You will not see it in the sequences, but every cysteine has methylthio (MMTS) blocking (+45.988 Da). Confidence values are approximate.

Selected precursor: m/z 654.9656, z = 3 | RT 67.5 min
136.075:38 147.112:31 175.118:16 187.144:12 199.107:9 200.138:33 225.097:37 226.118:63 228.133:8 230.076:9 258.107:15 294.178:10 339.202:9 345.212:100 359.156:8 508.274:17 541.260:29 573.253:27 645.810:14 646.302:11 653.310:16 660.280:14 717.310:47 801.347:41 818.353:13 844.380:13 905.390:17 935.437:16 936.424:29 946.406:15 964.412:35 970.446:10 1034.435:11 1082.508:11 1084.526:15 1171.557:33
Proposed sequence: SSTPQISDIESTGSGGM[+15.9949]HR
Match probability: 0.90
Modifications: oxidation on M17
Molecular formula: C77H127N25O33S
Monoisotopic mass: 1961.8749 Da
Share of listed intensity explained: 28%
Backbone bonds with an ion: 8 of 18
Order not fixed by the main ion series: S1-T3, P4-I9, G15-H18
Fragment matches:
175.118 → y1
258.107 → b3-H2O
339.202 → PQI internal
359.156 → y7²⁺
541.260 → PQISD internal
573.253 → y5
653.310 → y7-CH4SO
660.280 → y6
717.310 → y7
818.353 → y8
844.380 → y16²⁺
905.390 → y9
1034.435 → y10

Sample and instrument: The sample derives from Saccharomyces cerevisiae. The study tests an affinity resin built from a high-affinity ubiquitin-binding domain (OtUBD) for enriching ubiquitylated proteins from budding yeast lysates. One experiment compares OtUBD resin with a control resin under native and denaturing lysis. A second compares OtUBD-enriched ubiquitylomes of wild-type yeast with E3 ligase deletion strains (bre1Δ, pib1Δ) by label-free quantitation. Recorded for this sample: material: whole cell lysate, affinity pulldown eluate; medium: YPD; time: mid-exponential phase. Peptides were generated by digestion with trypsin. Measured on Q Exactive.